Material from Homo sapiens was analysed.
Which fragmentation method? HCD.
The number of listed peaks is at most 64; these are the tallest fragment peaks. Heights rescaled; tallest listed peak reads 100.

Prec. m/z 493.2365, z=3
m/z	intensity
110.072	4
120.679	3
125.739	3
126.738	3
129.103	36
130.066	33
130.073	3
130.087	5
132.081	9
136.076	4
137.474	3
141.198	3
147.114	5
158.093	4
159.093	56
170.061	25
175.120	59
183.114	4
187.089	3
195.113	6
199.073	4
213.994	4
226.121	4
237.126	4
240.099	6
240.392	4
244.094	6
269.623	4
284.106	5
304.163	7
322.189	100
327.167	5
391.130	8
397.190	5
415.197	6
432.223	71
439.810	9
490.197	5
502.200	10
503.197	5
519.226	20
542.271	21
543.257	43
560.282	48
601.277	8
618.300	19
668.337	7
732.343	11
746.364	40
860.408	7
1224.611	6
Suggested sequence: KM[Oxidation]DQVNWQQER [99%]
Formula: C61H96N20O21S
Calculated mass: 1476.6780 Da
Mass error: +6.6 ppm
Matched intensity: 59%
Source protein: HBS1-like protein (HBS1L, Q9Y450)
Measured neutral mass: 1476.688 Da
Stretches of unproven order: K1-Q4
Annotated peaks:
mz,ion
158.093,y1-NH3
159.093,immonium W
175.120,y1
244.094,internal DQ
304.163,y2
327.167,b3-CH4SO
391.130,internal M[Oxidation]DQ
415.197,y3-NH3
432.223,y3
490.197,internal M[Oxidation]DQV
502.200,b4-NH3
519.226,b4
542.271,y4-H2O
543.257,y4-NH3
560.282,y4
618.300,b5
668.337,b6-CH4SO
732.343,b6
746.364,y5
860.408,y6